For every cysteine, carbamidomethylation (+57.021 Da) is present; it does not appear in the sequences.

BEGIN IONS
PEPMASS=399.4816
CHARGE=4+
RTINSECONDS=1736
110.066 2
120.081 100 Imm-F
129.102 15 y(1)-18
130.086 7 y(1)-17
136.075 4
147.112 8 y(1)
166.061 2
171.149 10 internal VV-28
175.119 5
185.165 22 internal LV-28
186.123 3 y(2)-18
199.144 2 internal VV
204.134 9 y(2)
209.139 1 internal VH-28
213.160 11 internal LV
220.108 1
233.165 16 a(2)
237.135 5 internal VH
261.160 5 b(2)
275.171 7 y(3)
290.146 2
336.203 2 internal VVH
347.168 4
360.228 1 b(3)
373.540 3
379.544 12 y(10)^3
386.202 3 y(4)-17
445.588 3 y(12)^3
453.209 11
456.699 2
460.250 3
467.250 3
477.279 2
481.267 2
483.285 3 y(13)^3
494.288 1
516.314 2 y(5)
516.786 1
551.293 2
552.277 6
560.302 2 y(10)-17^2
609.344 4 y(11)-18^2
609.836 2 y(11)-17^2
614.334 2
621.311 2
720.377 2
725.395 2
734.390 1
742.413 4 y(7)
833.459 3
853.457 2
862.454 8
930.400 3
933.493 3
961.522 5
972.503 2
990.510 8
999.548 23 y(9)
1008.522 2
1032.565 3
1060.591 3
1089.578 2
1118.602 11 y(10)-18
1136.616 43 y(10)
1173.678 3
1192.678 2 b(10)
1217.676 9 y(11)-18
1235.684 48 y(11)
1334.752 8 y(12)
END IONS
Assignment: FLVVHTRPELQAGK (secure, 99%)
Mods: none
Molecular formula: C73H119N21O19
Theoretical neutral mass: 1593.8991 Da
Precursor mass error: -1.1 ppm
Matched intensity: 79%
Bonds covered: 11 of 13
From protein: HTH TFE/IIEalpha-type domain-containing protein (SMACR_04012, A0A8S8ZSM8)
Precursor neutral mass: 1593.897 Da

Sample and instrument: The sample is from Sordaria macrospora. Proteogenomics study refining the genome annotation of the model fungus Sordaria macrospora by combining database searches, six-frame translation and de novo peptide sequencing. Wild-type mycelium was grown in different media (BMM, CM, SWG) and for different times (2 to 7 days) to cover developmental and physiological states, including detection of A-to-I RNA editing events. For digestion, trypsin was used.